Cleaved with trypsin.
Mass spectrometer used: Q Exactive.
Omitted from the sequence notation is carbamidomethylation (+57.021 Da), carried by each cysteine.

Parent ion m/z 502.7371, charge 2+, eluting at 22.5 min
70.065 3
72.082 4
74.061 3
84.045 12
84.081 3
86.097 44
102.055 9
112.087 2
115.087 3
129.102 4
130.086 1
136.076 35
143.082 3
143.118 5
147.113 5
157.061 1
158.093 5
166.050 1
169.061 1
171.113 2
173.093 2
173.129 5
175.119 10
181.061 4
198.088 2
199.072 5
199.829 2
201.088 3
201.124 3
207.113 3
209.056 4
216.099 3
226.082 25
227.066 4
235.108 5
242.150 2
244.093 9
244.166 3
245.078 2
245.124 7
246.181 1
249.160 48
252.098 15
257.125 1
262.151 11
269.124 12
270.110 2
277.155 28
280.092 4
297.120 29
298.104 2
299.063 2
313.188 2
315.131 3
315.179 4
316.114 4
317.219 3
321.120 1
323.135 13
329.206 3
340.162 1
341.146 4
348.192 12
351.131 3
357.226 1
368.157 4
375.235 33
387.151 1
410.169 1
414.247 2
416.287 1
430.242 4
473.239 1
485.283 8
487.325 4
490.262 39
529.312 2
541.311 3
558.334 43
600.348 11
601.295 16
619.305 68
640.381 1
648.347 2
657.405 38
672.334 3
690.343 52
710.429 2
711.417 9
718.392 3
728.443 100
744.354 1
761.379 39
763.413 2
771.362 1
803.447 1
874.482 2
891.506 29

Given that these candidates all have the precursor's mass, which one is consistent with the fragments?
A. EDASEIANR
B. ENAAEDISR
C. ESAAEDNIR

Candidate B.

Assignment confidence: 0.99
Fragment annotation:
imm(E-H2O): 84.045
imm(L/I): 86.097
a1+: 102.055
imm(R-NH3): 112.087
internal AA-CO: 115.087
internal AA: 143.082
y1-NH3+: 158.093
internal AE-CO: 173.093
internal IS-CO: 173.129
y1+: 175.119
internal AE: 201.088
internal IS: 201.124
a2+: 216.099
b2-H2O+: 226.082
b2-NH3+: 227.066
b2+: 244.093
internal ED: 245.078
y2-NH3+: 245.124
internal NAA: 257.125
y2+: 262.151
b3-H2O+: 297.120
b3-NH3+: 298.104
b3+: 315.131
internal AED: 316.114
y3-H2O+: 357.226
b4-H2O+: 368.157
y3+: 375.235
internal AAED: 387.151
y4-NH3+: 473.239
y4+: 490.262
y5-H2O+: 601.295
y5+: 619.305
y6-H2O+: 672.334
y6+: 690.343
y7-NH3+: 744.354
y7+: 761.379
Probably mixed in: IYAVGTRPK [z=2] - y1+ 147.113, y2+ 244.166, b2+ 277.155, b3+ 348.192, y5+ 558.334, y6+ 657.405, y7+ 728.443, y8+ 891.506